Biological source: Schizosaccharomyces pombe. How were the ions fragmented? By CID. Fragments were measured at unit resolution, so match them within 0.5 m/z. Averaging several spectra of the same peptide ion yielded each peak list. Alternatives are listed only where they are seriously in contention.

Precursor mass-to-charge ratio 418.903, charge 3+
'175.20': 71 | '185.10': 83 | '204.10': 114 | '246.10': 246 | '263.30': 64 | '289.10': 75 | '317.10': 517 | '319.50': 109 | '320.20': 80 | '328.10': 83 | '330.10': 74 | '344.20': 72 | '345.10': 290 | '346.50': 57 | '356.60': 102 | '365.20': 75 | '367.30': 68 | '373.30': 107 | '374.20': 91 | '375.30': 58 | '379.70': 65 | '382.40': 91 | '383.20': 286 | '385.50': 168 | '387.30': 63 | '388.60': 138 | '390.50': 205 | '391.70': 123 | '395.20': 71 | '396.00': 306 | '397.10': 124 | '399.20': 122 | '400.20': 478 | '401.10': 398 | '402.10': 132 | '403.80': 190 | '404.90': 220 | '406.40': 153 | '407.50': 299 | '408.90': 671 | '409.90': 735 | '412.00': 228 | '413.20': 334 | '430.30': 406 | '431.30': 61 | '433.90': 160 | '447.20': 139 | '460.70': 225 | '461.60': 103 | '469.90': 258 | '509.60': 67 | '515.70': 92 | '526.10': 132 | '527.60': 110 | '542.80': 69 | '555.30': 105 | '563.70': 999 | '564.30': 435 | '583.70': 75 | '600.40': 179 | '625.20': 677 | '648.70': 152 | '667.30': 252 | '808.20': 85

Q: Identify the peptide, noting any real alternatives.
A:
  KPYHEGLLAAR - 0.99

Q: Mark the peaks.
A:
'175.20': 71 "y1" | '185.10': 83 "?" | '204.10': 114 "?" | '246.10': 246 "y2" | '263.30': 64 "?" | '289.10': 75 "?" | '317.10': 517 "y3" | '319.50': 109 "?" | '320.20': 80 "?" | '328.10': 83 "b5++" | '330.10': 74 "?" | '344.20': 72 "?" | '345.10': 290 "?" | '346.50': 57 "?" | '356.60': 102 "?" | '365.20': 75 "y7++" | '367.30': 68 "?" | '373.30': 107 "?" | '374.20': 91 "?" | '375.30': 58 "?" | '379.70': 65 "?" | '382.40': 91 "?" | '383.20': 286 "?" | '385.50': 168 "?" | '387.30': 63 "?" | '388.60': 138 "?" | '390.50': 205 "?" | '391.70': 123 "?" | '395.20': 71 "?" | '396.00': 306 "?" | '397.10': 124 "?" | '399.20': 122 "?" | '400.20': 478 "?" | '401.10': 398 "?" | '402.10': 132 "?" | '403.80': 190 "?" | '404.90': 220 "?" | '406.40': 153 "?" | '407.50': 299 "?" | '408.90': 671 "?" | '409.90': 735 "?" | '412.00': 228 "?" | '413.20': 334 "?" | '430.30': 406 "y4" | '431.30': 61 "y4 iso1" | '433.90': 160 "y8++" | '447.20': 139 "?" | '460.70': 225 "?" | '461.60': 103 "?" | '469.90': 258 "b8++" | '509.60': 67 "?" | '515.70': 92 "y9++" | '526.10': 132 "?" | '527.60': 110 "?" | '542.80': 69 "?" | '555.30': 105 "?" | '563.70': 999 "y10++" | '564.30': 435 "?" | '583.70': 75 "?" | '600.40': 179 "y6" | '625.20': 677 "?" | '648.70': 152 "?" | '667.30': 252 "?" | '808.20': 85 "?"

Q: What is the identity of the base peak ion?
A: At m/z 563.70 the ion is y10++, which denotes the last 10 residues (PYHEGLLAAR), charge 2+.